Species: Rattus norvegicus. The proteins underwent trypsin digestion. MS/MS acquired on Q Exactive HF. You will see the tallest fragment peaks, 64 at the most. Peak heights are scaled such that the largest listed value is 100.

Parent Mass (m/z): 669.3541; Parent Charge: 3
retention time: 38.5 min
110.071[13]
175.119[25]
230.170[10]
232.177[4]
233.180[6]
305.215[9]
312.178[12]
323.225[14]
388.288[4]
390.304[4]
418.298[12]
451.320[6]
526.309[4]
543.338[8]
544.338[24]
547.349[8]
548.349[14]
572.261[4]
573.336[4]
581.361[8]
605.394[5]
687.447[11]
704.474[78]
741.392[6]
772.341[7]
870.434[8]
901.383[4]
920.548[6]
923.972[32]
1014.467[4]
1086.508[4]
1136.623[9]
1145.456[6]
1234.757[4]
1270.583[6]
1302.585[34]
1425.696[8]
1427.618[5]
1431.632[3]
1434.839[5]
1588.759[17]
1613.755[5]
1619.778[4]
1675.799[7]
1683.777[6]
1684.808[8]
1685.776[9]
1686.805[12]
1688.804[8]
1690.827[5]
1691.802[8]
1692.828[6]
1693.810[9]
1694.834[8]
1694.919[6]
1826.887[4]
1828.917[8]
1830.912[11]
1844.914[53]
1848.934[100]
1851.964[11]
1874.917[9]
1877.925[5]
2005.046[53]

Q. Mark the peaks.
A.
y1: 175.119
y3: 704.474
y5: 920.548
y7: 1136.623
y9: 1425.696
y10: 1588.759
b1: 418.298
b2: 581.361
b3: 741.392
b4: 870.434
b6: 1086.508
b8: 1302.585
y3-NH3: 687.447
a1: 390.304
cleaved tag: 305.215

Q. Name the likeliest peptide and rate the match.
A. [TMTpro]-LYC[Carbamidomethyl]ESETDPK[TMTpro]R, 0.99
Likely co-fragmented peptide: [TMTpro]-K[TMTpro]QQLEAEMEHR, charge 3, m/z 669.70; its peaks: y2 312.178, y4 572.261, y6 772.341, y7 901.383, y8 1014.467, y10 1270.583